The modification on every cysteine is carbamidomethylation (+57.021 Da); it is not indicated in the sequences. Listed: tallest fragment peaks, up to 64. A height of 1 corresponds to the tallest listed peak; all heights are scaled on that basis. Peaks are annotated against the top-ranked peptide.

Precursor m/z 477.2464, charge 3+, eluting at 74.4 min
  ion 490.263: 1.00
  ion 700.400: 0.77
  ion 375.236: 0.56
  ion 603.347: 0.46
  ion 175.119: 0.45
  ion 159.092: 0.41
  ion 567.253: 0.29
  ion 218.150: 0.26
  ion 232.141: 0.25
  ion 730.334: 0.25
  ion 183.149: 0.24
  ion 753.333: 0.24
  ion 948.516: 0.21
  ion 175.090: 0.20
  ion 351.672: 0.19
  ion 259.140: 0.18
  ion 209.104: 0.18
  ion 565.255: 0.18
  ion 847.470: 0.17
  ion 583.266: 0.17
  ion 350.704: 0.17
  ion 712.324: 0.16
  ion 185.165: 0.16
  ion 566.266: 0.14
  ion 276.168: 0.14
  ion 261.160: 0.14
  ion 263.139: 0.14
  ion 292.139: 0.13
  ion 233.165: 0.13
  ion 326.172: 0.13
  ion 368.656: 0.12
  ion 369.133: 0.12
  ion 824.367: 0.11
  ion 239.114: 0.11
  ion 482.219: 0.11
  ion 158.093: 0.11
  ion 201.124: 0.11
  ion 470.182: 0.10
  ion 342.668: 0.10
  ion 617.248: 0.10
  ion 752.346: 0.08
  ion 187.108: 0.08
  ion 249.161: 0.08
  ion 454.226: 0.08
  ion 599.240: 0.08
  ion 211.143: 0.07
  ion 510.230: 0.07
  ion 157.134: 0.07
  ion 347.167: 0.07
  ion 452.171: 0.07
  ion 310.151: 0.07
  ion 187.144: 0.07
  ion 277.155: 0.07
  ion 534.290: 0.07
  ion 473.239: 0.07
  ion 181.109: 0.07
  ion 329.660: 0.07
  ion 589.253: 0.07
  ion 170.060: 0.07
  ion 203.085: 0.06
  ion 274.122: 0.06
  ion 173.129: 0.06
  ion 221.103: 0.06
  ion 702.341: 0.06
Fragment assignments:
* 158.093 = y1-NH3
* 173.129 = int VT-CO
* 175.119 = y1
* 181.109 = int AH-CO
* 183.149 = int PL-CO
* 201.124 = int VT
* 209.104 = int AH
* 211.143 = int PL
* 221.103 = int HT-H2O
* 239.114 = int HT
* 259.140 = y2-NH3
* 274.122 = b2
* 276.168 = y2
* 292.139 = b5^2+
* 310.151 = int AHT
* 326.172 = int PLD
* 350.704 = y6^2+
* 369.133 = int CAH
* 375.236 = y3
* 454.226 = a4
* 470.182 = int CAHT
* 473.239 = y4-NH3
* 482.219 = b4
* 490.263 = y4
* 534.290 = y9-H2O^2+
* 565.255 = b5-H2O
* 583.266 = b5
* 603.347 = y5
* 700.400 = y6
* 702.341 = a6
* 712.324 = b6-H2O
* 730.334 = b6
* 847.470 = y7
* 948.516 = y8
Assignment: LCAHTFPLDVTR (99%)
Calculated mass: 1428.7184 Da
Precursor mass error: -0.7 ppm
Share of listed intensity explained: 63%
Bond coverage: 9 of 11
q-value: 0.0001
Protein match: Short-chain dehydrogenase/reductase (BmSDR1, D4Q9I1)
Residues: 50-61
Taxon: Bombyx mori

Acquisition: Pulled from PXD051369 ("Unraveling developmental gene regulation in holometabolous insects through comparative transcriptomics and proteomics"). The sample was prepared from Bombyx mori. Sample details: material: whole animal; time: egg, freshly laid (white); stage: egg. Protein cleavage by trypsin. Spectra were acquired by HCD fragmentation; the instrument was Orbitrap Exploris 480.